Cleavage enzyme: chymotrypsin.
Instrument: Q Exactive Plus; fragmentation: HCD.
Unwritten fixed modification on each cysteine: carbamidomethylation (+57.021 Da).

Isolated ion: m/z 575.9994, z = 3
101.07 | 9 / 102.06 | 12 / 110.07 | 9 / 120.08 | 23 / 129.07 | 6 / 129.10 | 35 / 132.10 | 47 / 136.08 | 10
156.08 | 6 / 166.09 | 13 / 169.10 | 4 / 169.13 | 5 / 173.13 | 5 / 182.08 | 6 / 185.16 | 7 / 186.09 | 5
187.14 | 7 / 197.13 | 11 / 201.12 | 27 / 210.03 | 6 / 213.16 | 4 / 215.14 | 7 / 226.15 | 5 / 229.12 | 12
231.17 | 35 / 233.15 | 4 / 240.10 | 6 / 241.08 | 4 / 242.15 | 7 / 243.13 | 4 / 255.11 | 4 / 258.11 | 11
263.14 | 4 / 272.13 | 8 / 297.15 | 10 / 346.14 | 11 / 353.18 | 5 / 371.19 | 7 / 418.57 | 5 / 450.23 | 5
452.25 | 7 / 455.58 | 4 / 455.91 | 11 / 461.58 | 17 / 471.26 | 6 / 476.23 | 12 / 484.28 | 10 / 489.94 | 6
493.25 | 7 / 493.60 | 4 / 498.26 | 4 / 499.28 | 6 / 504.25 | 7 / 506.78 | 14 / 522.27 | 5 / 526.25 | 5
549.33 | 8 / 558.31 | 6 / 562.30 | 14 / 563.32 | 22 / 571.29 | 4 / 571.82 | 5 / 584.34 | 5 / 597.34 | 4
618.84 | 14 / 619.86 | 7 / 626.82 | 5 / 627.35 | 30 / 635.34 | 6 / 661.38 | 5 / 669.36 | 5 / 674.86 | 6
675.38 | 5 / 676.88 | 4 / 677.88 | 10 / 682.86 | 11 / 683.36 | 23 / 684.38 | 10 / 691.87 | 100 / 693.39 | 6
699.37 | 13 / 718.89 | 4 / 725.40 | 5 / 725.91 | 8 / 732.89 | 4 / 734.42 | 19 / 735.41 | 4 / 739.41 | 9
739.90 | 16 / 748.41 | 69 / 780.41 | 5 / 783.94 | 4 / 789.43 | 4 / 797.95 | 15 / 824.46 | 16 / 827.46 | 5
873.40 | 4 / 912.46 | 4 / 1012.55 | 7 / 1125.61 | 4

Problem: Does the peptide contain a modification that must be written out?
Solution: No, nothing to report.

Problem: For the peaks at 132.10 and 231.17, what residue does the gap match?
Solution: The spacing comes out at 99.07. That corresponds to valine (V), residue mass 99.07.

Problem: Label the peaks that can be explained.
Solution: 132.10 = y1; 231.17 = y2; 571.82 = y10++; 272.13 = b2; 471.26 = b4; 699.37 = b6; 1012.55 = b9; 506.78 = b9++; 563.32 = b10++; 627.35 = b11++; 691.87 = b12++; 748.41 = b13++; 797.95 = b14++; 213.16 = y2-H2O; 1125.61 = y10-NH3; 255.11 = b2-NH3; 498.26 = b9-NH3++; 618.84 = b11-NH3++; 683.36 = b12-NH3++; 739.41 = b13-H2O++; 739.90 = b13-NH3++; 789.43 = b14-NH3++; 186.09 = internal GQ; 201.12 = internal LD-CO; 215.14 = internal EI-CO; 229.12 = internal LD; 240.10 = internal QE-H2O; 242.15 = internal QI; 243.13 = internal EI; 258.11 = internal QE; 353.18 = internal IQE-H2O; 371.19 = internal IQE; 484.28 = internal IQEI; 101.07 = Imm-Q; 102.06 = Imm-E

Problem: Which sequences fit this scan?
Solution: RDAKLDKGQIQEIVL, 99%

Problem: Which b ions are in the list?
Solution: b2, b4, b6, b9, b10, b11, b12, b13 and b14.

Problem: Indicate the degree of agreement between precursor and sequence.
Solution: Computed m/z 576.0001, giving -1.2 ppm error.

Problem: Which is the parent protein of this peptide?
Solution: Heat shock-related 70 kDa protein 2 (HSPA2, P54652), residues 325 to 339.